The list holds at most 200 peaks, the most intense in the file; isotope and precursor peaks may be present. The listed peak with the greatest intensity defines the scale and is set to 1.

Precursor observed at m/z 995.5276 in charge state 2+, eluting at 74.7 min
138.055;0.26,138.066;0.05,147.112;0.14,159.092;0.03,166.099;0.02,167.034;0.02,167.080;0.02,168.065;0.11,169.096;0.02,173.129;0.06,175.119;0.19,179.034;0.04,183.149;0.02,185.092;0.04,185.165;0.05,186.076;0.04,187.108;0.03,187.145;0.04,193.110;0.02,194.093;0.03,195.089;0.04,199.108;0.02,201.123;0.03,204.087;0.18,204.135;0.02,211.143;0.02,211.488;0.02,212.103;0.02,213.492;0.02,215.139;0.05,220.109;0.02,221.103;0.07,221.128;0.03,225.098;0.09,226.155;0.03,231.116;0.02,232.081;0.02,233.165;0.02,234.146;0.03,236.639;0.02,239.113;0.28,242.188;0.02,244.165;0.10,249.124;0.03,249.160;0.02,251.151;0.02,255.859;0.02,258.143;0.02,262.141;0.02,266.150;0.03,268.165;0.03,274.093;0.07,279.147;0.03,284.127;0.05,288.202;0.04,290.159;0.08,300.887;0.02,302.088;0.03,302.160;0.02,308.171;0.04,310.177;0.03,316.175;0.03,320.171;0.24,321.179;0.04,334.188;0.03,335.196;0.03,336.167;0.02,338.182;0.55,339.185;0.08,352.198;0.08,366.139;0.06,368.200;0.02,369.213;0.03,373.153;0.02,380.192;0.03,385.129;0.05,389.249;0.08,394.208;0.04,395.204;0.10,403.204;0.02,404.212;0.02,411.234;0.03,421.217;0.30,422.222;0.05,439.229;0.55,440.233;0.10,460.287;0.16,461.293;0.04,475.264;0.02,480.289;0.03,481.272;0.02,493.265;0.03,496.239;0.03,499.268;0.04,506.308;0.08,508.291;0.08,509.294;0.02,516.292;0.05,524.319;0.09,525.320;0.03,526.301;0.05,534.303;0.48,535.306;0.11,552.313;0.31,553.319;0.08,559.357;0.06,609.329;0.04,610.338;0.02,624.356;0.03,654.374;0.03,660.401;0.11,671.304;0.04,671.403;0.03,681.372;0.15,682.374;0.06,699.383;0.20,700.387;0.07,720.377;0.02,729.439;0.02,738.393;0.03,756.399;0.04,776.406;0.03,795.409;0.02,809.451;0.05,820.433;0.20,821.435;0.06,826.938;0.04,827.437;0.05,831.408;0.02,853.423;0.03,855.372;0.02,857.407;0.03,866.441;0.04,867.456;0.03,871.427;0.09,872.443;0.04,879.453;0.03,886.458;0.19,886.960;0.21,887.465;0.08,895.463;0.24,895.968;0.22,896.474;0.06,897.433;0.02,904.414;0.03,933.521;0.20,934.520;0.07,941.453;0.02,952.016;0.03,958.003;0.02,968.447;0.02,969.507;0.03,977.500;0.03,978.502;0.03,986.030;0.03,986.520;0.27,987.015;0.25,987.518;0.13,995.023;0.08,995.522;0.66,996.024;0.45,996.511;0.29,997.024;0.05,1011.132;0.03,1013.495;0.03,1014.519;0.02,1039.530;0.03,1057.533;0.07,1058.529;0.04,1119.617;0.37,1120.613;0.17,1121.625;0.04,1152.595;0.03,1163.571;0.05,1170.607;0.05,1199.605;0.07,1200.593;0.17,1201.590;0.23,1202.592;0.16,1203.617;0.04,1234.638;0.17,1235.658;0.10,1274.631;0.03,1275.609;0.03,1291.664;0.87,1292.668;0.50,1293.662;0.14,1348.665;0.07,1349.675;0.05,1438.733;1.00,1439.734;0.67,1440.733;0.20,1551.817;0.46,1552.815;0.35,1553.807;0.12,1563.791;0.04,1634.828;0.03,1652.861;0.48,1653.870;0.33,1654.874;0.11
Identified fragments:
y1 +R 175.119
y2 +L 288.202
y3 +T 389.249
y4 +A 460.287
y5 +V 559.357
y6 +T 660.401
y7 +C(+57.02) 820.433
y8 +L 933.521
y9 +K(+58.01) 1119.617
y10 +D 1234.638
y11 +G 1291.664
y12 +F 1438.733
y13 +L 1551.817
y13++ 776.406
y14 +T 1652.861
y14++ 826.938
y15++ +H 895.463
y16++ +L 952.016
b2 +SL 201.123
b3 +H 338.182
b4 +T 439.229
b5 +L 552.313
b6 +F 699.383
b7 +G 756.399
b8 +D 871.427
b9 +K(+58.01) 1057.533
b10 +L 1170.607
y11-NH3 1274.631
y15-H2O++ 886.458
b3-H2O 320.171
b4-H2O 421.217
b5-H2O 534.303
b6-H2O 681.372
b7-H2O 738.393
b8-H2O 853.423
b9-H2O 1039.530
b10-H2O 1152.595
a2 173.129
a4 411.234
a5 524.319
precursor-H2O++ 986.520
precursor++ 995.522
internal-TL-CO 187.145
internal-TL 215.139
internal-HT-H2O 221.103
internal-HT 239.113
internal-LH 251.151
internal-LHT-H2O 334.188
internal-LHT 352.198
internal-HTLF 499.268
b3 isotope 339.185
b4-H2O isotope 422.222
b4 isotope 440.233
y4 isotope 461.293
a5 isotope 525.320
b5-H2O isotope 535.306
b5 isotope 553.319
b6-H2O isotope 682.374
b6 isotope 700.387
y7 isotope 821.435
y14++ isotope 827.437
y15-H2O++ isotope 886.960
y15-H2O++ 2nd isotope 887.465
y15++ isotope 895.968
y15++ 2nd isotope 896.474
y8 isotope 934.520
precursor-H2O++ isotope 987.015
precursor-H2O++ 2nd isotope 987.518
precursor++ isotope 996.024
b9 isotope 1058.529
y9 isotope 1120.613
y9 2nd isotope 1121.625
y11 isotope 1292.668
y11 2nd isotope 1293.662
y12 isotope 1439.734
y12 2nd isotope 1440.733
y13 isotope 1552.815
y13 2nd isotope 1553.807
y14 isotope 1653.870
y14 2nd isotope 1654.874
Possible peptides:
  SLHTLFGDK(+58.01)LC(+57.02)TVATLR (confidence 0.75)
Measured neutral mass: 1989.041 Da

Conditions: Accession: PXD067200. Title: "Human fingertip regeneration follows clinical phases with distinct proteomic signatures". Source organism: Homo sapiens. Conditions of this sample: material: wound fluid; clinical group: fingertip amputation wound; treatment: silicone finger cap. Peptides were generated by digestion with trypsin. Spectra were acquired on Q Exactive HF.